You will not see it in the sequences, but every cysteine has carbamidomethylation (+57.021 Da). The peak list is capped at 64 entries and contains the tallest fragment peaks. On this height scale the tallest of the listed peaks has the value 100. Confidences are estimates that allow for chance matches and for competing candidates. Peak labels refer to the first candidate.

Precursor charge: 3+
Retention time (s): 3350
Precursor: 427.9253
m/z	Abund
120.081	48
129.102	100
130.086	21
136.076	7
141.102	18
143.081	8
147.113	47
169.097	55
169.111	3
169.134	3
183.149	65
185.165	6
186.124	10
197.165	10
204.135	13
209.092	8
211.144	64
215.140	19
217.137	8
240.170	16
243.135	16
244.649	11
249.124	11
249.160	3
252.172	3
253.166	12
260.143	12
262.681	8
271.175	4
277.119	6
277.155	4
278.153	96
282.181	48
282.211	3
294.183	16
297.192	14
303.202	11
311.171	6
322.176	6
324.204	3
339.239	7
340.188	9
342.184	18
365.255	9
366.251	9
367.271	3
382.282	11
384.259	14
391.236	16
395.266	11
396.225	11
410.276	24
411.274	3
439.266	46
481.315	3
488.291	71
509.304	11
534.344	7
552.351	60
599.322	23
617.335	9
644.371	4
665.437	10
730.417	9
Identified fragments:
y1	147.113
y2	278.153
y3	391.236
y4	488.291
y4²⁺	244.649
y5	617.335
y6	730.417
b2	143.081
b3	271.175
b5	439.266
b6	552.351
b7	665.437
y1-H2O	129.102
y1-NH3	130.086
y2-H2O	260.143
y5-H2O	599.322
b3-H2O	253.166
b6-H2O	534.344
a5	411.274
internal-PAI	282.181
internal-AKP	297.192
internal-LEP-H2O	322.176
internal-LEP	340.188
internal-PIM	342.184
internal-PAIL	395.266
internal-KPAI	410.276
Leading candidate: AAKPAILEPIMK
Assignment confidence: 99%
Other contenders: none
Molecular formula: C59H104N14O15S
Theoretical neutral mass: 1280.7526 Da
Matched intensity: 57%
Protein: Elongation factor G 2 (fusA2, Q73NV3)
Residues: 591-602
Species: Treponema denticola
Residues the ladder does not order: P4-A5

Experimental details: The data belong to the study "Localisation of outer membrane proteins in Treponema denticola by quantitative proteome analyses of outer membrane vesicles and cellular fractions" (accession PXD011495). Sample origin: Treponema denticola ATCC 35405. Recorded for this sample: strain: ATCC 35405. The digestion used trypsin. Mass spectrometer: Q Exactive. Fragmentation method: HCD.